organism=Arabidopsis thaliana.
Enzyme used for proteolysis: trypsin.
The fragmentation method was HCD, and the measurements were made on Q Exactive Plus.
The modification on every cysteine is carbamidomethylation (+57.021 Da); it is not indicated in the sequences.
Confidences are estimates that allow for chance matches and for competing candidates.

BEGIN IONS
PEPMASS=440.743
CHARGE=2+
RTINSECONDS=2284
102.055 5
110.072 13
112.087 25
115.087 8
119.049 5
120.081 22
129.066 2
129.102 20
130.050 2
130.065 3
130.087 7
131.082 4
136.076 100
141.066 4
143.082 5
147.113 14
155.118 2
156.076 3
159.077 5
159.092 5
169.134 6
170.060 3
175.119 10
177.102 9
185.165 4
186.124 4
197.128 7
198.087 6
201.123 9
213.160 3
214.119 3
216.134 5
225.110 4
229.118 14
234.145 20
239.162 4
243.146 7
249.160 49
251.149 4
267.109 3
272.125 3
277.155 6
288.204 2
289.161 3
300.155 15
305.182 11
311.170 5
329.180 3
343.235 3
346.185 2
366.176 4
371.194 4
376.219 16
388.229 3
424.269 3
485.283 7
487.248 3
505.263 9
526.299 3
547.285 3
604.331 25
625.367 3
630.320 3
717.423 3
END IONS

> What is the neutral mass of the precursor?
879.471 Da; that is (m/z − 1.00728) times 2.

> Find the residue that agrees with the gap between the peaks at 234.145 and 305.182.
They sit 71.037 apart, and that matches alanine (A) (residue mass 71.037).

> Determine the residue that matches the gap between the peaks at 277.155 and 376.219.
The difference is 99.064, which corresponds to valine (V), residue mass 99.068.

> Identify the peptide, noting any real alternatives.
YIVEAASK
Chance of being right: 0.99

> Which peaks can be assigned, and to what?
- Imm-E, 102.055
- AA-28 internal, 115.087
- y1-18, 129.102
- y1-17, 130.087
- AS-28 internal, 131.082
- Imm-Y, 136.076
- AS-18 internal, 141.066
- AA internal, 143.082
- y1, 147.113
- AS internal, 159.077
- IV-28 internal, 185.165
- VE-28 internal, 201.123
- IV internal, 213.160
- y2-18, 216.134
- VE internal, 229.118
- y2, 234.145
- a2, 249.160
- EAA internal, 272.125
- b2, 277.155
- VEA internal, 300.155
- y3, 305.182
- VEAA internal, 371.194
- b3, 376.219
- b4, 505.263
- y6, 604.331

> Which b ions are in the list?
b2, b3 and b4.

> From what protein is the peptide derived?
Nitrilase 1 (NIT1, P32961), residues 49 to 56; number of other genes with the same peptide: 2.

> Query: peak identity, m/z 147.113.
m/z 147.113 represents y1, namely the last residue (K), charge 1+.

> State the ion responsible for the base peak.
m/z 136.076 is identified as Imm-Y, representing the immonium ion of tyrosine.